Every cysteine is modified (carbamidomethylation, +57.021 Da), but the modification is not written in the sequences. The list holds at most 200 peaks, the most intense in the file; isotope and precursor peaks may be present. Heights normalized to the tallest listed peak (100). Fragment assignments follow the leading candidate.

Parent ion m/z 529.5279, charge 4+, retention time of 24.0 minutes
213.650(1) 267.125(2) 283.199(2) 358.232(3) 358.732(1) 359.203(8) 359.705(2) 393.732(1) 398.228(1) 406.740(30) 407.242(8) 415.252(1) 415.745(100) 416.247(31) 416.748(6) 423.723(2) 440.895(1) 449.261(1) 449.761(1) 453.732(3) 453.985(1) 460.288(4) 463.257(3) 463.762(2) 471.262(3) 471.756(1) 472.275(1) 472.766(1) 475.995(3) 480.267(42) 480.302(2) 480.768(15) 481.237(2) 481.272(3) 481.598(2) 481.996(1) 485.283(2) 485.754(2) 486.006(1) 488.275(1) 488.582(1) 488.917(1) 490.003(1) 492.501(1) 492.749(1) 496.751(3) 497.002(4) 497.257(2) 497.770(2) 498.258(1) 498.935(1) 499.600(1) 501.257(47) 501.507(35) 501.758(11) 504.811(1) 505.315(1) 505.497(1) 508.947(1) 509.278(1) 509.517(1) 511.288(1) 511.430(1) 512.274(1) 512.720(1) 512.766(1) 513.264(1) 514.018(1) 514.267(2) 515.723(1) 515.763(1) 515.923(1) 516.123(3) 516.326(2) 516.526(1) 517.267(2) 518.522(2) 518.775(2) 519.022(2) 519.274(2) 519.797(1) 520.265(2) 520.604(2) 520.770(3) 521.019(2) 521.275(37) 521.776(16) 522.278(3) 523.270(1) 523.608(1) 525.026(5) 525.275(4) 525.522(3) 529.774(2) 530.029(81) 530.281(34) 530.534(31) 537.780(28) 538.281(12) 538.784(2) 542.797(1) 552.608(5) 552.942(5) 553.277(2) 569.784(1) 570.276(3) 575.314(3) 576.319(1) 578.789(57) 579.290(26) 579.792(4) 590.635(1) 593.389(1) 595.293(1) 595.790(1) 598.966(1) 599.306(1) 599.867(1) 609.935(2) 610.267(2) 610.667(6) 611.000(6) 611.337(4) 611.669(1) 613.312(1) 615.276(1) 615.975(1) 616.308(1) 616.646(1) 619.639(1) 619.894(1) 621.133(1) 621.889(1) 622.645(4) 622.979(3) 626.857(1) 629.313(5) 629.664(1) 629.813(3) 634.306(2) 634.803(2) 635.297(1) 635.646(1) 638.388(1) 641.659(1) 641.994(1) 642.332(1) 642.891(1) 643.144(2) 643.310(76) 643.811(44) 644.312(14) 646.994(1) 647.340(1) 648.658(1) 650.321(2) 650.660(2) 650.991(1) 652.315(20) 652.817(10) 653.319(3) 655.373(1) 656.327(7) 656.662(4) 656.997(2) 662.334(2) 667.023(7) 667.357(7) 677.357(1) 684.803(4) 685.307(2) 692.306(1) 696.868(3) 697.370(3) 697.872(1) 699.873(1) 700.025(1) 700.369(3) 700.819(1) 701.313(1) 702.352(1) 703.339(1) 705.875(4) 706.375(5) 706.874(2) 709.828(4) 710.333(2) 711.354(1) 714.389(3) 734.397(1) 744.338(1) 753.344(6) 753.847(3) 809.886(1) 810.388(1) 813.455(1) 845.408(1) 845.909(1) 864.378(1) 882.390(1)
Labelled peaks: 460.29 = y4 | 575.31 = y5 +D | 415.75 = y7²⁺ +VR | 480.27 = y8²⁺ +E | 537.78 = y9²⁺ +D | 595.29 = y10²⁺ +D | 652.32 = y11²⁺ +N | 709.83 = y12²⁺ +D | 753.34 = y13²⁺ +S | 809.89 = y14²⁺ +L | 845.41 = y15²⁺ +A | 615.98 = y16³⁺ +R | 501.26 = y17⁴⁺ +R | 213.65 = b3²⁺ +LRR | 406.74 = b7²⁺ | 521.28 = b9²⁺ +ND | 578.79 = b10²⁺ +D | 643.31 = b11²⁺ +E | 514.27 = b13³⁺ +VR | 552.61 = b14³⁺ +D | 714.39 = y6-NH3 | 813.46 = y7-NH3 | 471.26 = y8-H2O²⁺ | 471.76 = y8-NH3²⁺ | 700.82 = y12-H2O²⁺ | 744.34 = y13-H2O²⁺ | 480.30 = b4-NH3 | 593.39 = b5-NH3 | 398.23 = b7-NH3²⁺ | 512.27 = b9-H2O²⁺ | 512.77 = b9-NH3²⁺ | 569.78 = b10-H2O²⁺ | 570.28 = b10-NH3²⁺ | 634.31 = b11-H2O²⁺ | 634.80 = b11-NH3²⁺ | 525.03 = precursor-H2O⁴⁺ | 525.28 = precursor-NH3⁴⁺ | 407.24 = b7²⁺ isotope | 416.25 = y7²⁺ isotope | 416.75 = y7²⁺ 2nd isotope | 480.77 = y8²⁺ isotope | 481.27 = y8²⁺ 2nd isotope | 501.51 = y17⁴⁺ isotope | 501.76 = y17⁴⁺ 2nd isotope | 513.26 = b9-NH3²⁺ isotope | 521.78 = b9²⁺ isotope | 522.28 = b9²⁺ 2nd isotope | 525.52 = precursor-NH3⁴⁺ isotope | 538.28 = y9²⁺ isotope | 538.78 = y9²⁺ 2nd isotope | 552.94 = b14³⁺ isotope | 553.28 = b14³⁺ 2nd isotope | 576.32 = y5 isotope | 579.29 = b10²⁺ isotope | 579.79 = b10²⁺ 2nd isotope | 595.79 = y10²⁺ isotope | 616.31 = y16³⁺ isotope | 616.65 = y16³⁺ 2nd isotope | 643.81 = b11²⁺ isotope | 644.31 = b11²⁺ 2nd isotope | 652.82 = y11²⁺ isotope | 653.32 = y11²⁺ 2nd isotope | 710.33 = y12²⁺ isotope | 753.85 = y13²⁺ isotope | 810.39 = y14²⁺ isotope | 845.91 = y15²⁺ isotope
Interpretation: LRRALSDNDDEVRDRATL
Posterior probability: 0.99
Molecular formula: C85H147N31O32; Calculated monoisotopic mass: 2114.0828 Da; Error: -0.2 ppm; Explained intensity: 67%; Cleavages seen: 13 of 17; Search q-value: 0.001; Species: Chlamydomonas reinhardtii; Measured neutral mass: 2114.082 Da

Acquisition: Sample species: Chlamydomonas reinhardtii. The sample: run type: fraction series; strain: UTEX 90; material: whole-cell native extract; treatment: DSSO crosslinking (0.5 mM, 1 hour); extract: size exclusion chromatography fraction of native extract; fraction: SEC fraction 15. enzyme=chymotrypsin. Instrument used: Orbitrap Fusion Lumos. Fragmentation used: CID.